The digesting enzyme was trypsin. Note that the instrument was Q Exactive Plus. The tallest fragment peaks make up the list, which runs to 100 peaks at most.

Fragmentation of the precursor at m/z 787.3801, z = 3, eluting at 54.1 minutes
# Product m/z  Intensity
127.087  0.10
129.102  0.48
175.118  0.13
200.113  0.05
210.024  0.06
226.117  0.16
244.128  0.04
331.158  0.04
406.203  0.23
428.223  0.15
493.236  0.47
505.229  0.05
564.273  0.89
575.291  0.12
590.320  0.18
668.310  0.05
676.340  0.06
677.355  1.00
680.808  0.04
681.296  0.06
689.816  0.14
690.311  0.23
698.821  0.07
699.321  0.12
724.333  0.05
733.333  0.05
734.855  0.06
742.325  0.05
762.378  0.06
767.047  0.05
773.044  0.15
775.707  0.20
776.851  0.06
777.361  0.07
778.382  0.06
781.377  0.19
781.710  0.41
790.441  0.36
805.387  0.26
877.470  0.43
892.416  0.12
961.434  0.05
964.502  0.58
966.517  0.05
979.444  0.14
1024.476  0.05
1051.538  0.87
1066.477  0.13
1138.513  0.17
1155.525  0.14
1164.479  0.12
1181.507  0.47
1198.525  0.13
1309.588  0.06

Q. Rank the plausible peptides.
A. [Carbamyl]-RIDFTESSSDKSSSILASGSSR
Probability correct: 0.85
Could also be: none close

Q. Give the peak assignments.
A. y1 = 175.118 | b1 = 200.113 | int DK = 244.128 | int SDK = 331.158 | y4 = 406.203 | b3 = 428.223 | y5 = 493.236 | y6 = 564.273 | b4 = 575.291 | y12²⁺ = 590.320 | b5 = 676.340 | y7 = 677.355 | b12-H2O²⁺ = 689.816 | b12-NH3²⁺ = 690.311 | b12²⁺ = 698.821 | b13-H2O²⁺ = 733.333 | y15²⁺ = 734.855 | b13²⁺ = 742.325 | b14-H2O²⁺ = 776.851 | y16²⁺ = 778.382 | prec-H2O³⁺ = 781.377 | prec-NH3³⁺ = 781.710 | y8 = 790.441 | b6 = 805.387 | y9 = 877.470 | b7 = 892.416 | b8-H2O = 961.434 | y10 = 964.502 | b8 = 979.444 | y20²⁺ = 1024.476 | y11 = 1051.538 | b9 = 1066.477 | b10-NH3 = 1164.479 | b10 = 1181.507 | b11 = 1309.588

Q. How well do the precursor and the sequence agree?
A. The m/z calculates to 787.3823, so the error is -2.8 ppm.

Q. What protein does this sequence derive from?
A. Ubiquitin-activating enzyme E1 1 (UBA1, P93028), residues 29 to 50; number of other genes with the same peptide: 2.